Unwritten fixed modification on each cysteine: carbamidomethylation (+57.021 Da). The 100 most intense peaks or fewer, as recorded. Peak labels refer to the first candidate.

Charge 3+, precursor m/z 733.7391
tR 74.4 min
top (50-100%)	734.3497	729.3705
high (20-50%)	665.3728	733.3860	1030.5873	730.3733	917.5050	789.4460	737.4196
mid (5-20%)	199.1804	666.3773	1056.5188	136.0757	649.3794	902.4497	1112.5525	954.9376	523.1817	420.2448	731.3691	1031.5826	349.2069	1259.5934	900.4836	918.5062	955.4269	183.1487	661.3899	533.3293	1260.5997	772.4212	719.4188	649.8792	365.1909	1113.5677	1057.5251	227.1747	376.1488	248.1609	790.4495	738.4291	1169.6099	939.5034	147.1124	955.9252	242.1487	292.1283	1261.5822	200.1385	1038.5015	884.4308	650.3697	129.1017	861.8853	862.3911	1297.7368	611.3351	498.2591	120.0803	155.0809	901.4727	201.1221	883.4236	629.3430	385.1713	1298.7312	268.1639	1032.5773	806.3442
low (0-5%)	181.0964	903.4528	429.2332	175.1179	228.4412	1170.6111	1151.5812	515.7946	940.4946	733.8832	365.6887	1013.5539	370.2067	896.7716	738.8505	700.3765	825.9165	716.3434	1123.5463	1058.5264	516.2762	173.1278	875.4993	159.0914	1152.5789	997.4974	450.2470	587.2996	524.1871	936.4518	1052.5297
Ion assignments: 129.10 y(1)-H2O, 147.11 y(1), 155.08 int(PG), 173.13 int(LS-CO), 199.18 a(2), 201.12 int(LS), 227.17 b(2), 242.15 int(LQ), 248.16 y(2), 268.16 int(PGI), 349.21 y(3), 370.21 int(LQQ), 420.24 y(4), 429.23 b(4), 450.25 y(8)-H2O++, 515.79 y(9)++, 533.33 y(5), 611.34 b(6)-H2O, 629.34 b(6), 649.38 y(12)++, 649.88 y(12)++ isotope, 661.39 y(6), 700.38 b(7), 772.42 y(7)-NH3, 789.45 y(7), 790.45 y(7) isotope, 884.43 b(9)-H2O, 900.48 y(8)-NH3, 902.45 b(9), 903.45 b(9) isotope, 917.51 y(8), 918.51 y(8) isotope, 1013.55 y(9)-NH3, 1030.59 y(9), 1031.58 y(9) isotope, 1032.58 y(9) 2nd isotope, 1038.50 b(11)-H2O, 1056.52 b(11), 1057.53 b(11) isotope, 1058.53 b(11) 2nd isotope, 1151.58 b(12)-H2O, 1152.58 b(12)-H2O isotope, 1169.61 b(12), 1170.61 b(12) isotope, 1297.74 y(12), 1298.73 y(12) isotope
Putative peptide: LLSDTVASDPGILQQQLATTK
Estimated confidence: fairly confident, 90%
PTMs: none; Molecular formula: C95H163N25O34; Share of listed intensity explained: 41%; Bonds covered: 15 of 20; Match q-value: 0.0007; Protein match: Microtubule-actin cross-linking factor 1 (Macf1, D3ZHV2); Taxon: Rattus norvegicus; Residues the ladder does not order: S3-D4, T5-V6, S8-D9, P10-G11

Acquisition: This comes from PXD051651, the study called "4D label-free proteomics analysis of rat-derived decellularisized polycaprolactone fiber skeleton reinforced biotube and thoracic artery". Species of origin: Rattus norvegicus. Sample conditions: material: decellularized polycaprolactone fiber reinforced biotube. The digestion used trypsin. Instrument: Orbitrap Fusion; fragmentation: HCD.